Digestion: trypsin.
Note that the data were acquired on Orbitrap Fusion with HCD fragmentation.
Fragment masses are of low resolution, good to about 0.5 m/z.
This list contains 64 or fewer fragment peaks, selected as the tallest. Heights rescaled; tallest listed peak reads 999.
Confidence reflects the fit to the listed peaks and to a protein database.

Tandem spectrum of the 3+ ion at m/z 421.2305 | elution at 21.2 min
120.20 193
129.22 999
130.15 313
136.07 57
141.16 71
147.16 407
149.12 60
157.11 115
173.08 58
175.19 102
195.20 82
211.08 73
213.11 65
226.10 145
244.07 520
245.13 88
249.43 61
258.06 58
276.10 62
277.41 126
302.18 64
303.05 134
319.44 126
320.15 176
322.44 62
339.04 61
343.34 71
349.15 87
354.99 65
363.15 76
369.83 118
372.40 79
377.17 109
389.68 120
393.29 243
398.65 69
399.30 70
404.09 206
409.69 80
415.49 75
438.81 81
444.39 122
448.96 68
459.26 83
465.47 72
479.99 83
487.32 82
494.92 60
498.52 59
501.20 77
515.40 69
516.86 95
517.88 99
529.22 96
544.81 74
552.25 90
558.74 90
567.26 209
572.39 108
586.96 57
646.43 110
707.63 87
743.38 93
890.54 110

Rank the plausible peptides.
1. KFGDELKAEPK [very high]

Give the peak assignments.
imm(F) = 120.20 | y1-H2O = 129.22 | y1 = 147.16 | y2-H2O = 226.10 | y2 = 244.07 | b2 = 276.10 | y6 2+ = 343.34 | b7 2+ = 409.69 | p-H2O 3+ = 415.49 | y4 = 444.39 | y8 2+ = 465.47 | y10 2+ = 567.26 | y5 = 572.39